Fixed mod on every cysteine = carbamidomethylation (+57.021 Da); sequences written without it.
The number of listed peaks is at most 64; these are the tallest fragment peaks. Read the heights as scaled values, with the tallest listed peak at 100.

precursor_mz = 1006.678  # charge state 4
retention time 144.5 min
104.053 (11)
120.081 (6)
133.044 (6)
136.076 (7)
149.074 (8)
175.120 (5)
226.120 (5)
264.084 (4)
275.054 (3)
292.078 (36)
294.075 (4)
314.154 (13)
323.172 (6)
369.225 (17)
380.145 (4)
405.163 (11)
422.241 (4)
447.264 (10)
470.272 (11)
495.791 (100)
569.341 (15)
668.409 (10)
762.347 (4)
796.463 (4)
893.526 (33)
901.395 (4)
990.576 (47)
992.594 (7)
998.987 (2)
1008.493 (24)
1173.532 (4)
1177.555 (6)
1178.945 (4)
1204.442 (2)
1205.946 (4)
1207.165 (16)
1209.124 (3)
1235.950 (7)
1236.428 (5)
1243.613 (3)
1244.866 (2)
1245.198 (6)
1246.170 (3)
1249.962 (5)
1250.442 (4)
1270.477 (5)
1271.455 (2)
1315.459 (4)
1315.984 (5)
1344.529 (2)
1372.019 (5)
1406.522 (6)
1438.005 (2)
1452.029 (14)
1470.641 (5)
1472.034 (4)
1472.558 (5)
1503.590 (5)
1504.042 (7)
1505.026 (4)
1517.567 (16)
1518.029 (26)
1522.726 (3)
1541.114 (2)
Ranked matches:
1) MCIPASFHCDEESDCPDRSDEFGCMPPQVVTPPR (confidence 0.90)
Modified residues: only the fixed ones; Chemical formula: C166H251N47O58S6; Share of listed intensity explained: 62%; Bond coverage: 12 of 33; Source protein: Basement membrane-specific heparan sulfate proteoglycan core protein (HSPG2, P98160); Residues: 380-413; Organism: Homo sapiens; Neutral mass: 4022.683 Da
Peak annotations: y1 at 175.12 | y3 at 369.23 | y4 at 470.27 | y5 at 569.34 | y6 at 668.41 | y7 at 796.46 | y8 at 893.53 | y8++ at 447.26 | y9 at 990.58 | y9++ at 495.79 | y31+++ at 1207.17 | y32+++ at 1244.87 | b2 at 292.08 | b3 at 405.16 | b23++ at 1372.02 | b24++ at 1452.03 | a2 at 264.08 | internal-PQ at 226.12 | internal-PPQ at 323.17 | internal-PPQV at 422.24 | M immonium at 104.05 | F immonium at 120.08 | C(cam) immonium at 133.04 | y32+++ 13C at 1245.20

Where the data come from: Biological source: Homo sapiens. Proteome characterization of gland-confined prostate tumors and adjacent non-malignant prostate tissue from formalin-fixed paraffin-embedded radical prostatectomy specimens. Each tissue extract was quantified against a super-SILAC spike-in standard and fractionated by strong anion exchange into six fractions. This part of the dataset holds six tissue samples. Fragmentation mode: HCD.